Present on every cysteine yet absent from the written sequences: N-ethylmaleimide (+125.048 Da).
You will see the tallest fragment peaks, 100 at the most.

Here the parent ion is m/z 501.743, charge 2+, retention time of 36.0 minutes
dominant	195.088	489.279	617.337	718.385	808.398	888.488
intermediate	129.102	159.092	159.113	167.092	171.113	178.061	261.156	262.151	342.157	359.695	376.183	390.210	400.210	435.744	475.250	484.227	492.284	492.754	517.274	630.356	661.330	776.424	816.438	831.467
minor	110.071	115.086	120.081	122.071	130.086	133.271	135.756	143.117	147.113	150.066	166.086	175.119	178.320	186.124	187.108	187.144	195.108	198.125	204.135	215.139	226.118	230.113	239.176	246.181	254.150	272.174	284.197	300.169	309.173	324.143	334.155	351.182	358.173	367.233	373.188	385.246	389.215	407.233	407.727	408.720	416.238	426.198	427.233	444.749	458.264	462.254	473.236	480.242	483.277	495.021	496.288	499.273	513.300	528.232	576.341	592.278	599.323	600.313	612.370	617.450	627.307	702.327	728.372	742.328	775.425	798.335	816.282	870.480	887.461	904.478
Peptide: GHFWVN[+0.9840]GGK (confidence 99%)
Modifications: deamidation on N6; Molecular formula: C47H63N13O12; Calculated monoisotopic mass: 1001.4719 Da; Backbone bonds with an ion: 8 of 8; Measured neutral mass: 1001.471 Da
Fragment assignments: 110.07: imm(H) | 120.08: imm(F) | 129.10: y1-H2O | 130.09: y1-NH3 | 147.11: y1 | 159.09: imm(W) | 167.09: a2 | 186.12: y2-H2O | 187.11: y2-NH3 | 195.09: b2 | 204.14: y2 | 261.16: y3 | 324.14: b3-H2O | 342.16: b3 | 358.17: y4-H2O | 376.18: y4 | 473.24: y8++ | 475.25: y5 | 528.23: b4 | 627.31: b5 | 661.33: y6 | 742.33: b6 | 808.40: y7

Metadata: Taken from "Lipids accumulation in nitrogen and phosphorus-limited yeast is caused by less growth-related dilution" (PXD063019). Organisms in this study: Yarrowia lipolytica and Rhodotorula toruloides. Sample details: strain: IFO0880; material: cells; method: label-free data-dependent acquisition, Orbitrap Fusion Lumos. enzyme=trypsin. The experiment used HCD for fragmentation.